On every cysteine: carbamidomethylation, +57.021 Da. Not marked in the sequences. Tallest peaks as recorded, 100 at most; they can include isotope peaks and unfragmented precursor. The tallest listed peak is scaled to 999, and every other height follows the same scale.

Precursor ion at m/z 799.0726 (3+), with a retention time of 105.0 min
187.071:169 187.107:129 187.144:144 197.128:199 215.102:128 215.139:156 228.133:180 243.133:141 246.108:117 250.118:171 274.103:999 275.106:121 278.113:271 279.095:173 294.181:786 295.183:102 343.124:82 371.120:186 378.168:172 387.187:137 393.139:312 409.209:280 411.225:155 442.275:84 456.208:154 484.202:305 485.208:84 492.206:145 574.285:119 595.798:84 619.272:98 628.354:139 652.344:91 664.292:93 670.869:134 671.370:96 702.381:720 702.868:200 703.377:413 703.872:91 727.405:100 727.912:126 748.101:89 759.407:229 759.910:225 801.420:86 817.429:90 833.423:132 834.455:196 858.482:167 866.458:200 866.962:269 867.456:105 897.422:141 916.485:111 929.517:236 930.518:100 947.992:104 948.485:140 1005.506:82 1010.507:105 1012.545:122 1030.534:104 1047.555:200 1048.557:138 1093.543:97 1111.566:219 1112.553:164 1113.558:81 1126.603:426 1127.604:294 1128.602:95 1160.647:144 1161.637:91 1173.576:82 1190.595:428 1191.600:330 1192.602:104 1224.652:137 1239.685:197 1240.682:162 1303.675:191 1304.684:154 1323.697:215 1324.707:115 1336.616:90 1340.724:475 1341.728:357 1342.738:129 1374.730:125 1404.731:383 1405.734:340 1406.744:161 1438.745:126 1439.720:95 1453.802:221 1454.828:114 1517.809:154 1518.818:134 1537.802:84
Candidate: SGELNYDVITINM[Oxidation]ARPPVDFK
Estimated probability: 99%
Could also be: none
Modified residues: oxidation on M13 | Calculated monoisotopic mass: 2394.1889 Da | Cleavages seen: 13 of 20 | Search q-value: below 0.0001 | Protein match: CLIC2 (MEDL_40750, A0A8S3T1F6) | Taxon: Mytilus edulis | Observed mass: 2394.196 Da | Order not shown by the fragments: S1-E3, D7-V8, N12-M13, P16-V18, F20-K21
Annotated peaks:
274.103	b3+
294.181	y2+
702.381	y6+
1340.724	y12-CH4SO+
1190.595	y10+
1126.603	y10-CH4SO+
1404.731	y12+
1341.728	y12-CH4SO+ isotope
1405.734	y12+ isotope
1191.600	y10+ isotope
393.139	internal-NYD
484.202	b5-NH3+
1127.604	y10-CH4SO+ isotope
409.209	y3+
866.962	y15++ isotope
929.517	y8+
759.407	y13++
759.910	y13++ isotope
702.868	y12++
866.458	y15++
1239.685	y11-CH4SO+
834.455	y15-CH4SO++
1303.675	y11+
378.168	internal-YDV
858.482	y7+
1240.682	y11-CH4SO+ isotope
1406.744	y12+ 2nd isotope
1517.809	y13+
1304.684	y11+ isotope
492.206	internal-NYDV
948.485	y16++ isotope
387.187	b4+
1518.818	y13+ isotope
670.869	y12-CH4SO++
1342.738	y12-CH4SO+ 2nd isotope
275.106	b3+ isotope
246.108	a3+
867.456	y15++ 2nd isotope
947.992	y16++
1192.602	y10+ 2nd isotope
295.183	y2+ isotope
930.518	y8+ isotope
671.370	y12-CH4SO++ isotope
1128.602	y10-CH4SO+ 2nd isotope
664.292	b6+
652.344	y11++
595.798	y10++
485.208	b5-NH3+ isotope
1173.576	y10-NH3+

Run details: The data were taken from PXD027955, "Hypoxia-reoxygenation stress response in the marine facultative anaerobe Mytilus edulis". Sample species: Mytilus edulis. The protease here was trypsin. MS used: Q Exactive.